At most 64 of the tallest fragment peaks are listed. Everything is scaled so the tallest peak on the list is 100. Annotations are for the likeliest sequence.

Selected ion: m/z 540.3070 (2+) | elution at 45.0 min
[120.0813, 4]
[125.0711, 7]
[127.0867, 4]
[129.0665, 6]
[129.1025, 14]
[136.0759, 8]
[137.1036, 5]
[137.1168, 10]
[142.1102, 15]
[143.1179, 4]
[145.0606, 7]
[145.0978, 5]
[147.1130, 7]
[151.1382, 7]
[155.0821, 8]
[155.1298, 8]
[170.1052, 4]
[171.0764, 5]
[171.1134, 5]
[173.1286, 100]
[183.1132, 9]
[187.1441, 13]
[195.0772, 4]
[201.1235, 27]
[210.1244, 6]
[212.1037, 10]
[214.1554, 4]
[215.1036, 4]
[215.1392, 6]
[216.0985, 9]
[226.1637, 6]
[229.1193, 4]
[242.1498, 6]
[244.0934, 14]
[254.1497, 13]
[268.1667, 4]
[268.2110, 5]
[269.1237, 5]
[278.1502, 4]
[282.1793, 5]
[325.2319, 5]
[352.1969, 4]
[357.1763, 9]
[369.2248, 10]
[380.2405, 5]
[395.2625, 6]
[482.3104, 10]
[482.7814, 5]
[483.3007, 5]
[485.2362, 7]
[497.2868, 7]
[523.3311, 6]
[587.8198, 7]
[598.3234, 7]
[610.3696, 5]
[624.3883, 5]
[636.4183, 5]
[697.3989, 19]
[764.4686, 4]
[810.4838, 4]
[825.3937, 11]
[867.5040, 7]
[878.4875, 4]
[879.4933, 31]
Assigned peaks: 151.1382 is y1, 173.1286 is a2, 183.1132 is b2-H2O, 201.1235 is b2, 282.1793 is y2, 357.1763 is internal DQI, 395.2625 is y3, 485.2362 is internal DQIQ, 523.3311 is y4, 764.4686 is y6, 879.4933 is y7
Candidates: {"TVDQIQLMK[Label:2H(4)]": "confident, 99%"}
Modified residues: a SILAC label on K9 | Formula: C46H78[2H]4N12O15S | Monoisotopic mass: 1078.5994 Da | Cleavages seen: 6 of 8 | Species: Homo sapiens | Residues the ladder does not order: T1-V2, Q4-I5

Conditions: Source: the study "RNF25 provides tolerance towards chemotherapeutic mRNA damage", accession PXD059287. Sample organism: Homo sapiens. Experimental condition: strain: HAP1; material: cells; dose: 5 µM; time: 4 hours; extract: diGly (ubiquitin remnant) peptide enrichment. Digestion was done with trypsin. Note that the data were acquired on Q Exactive Plus with HCD fragmentation.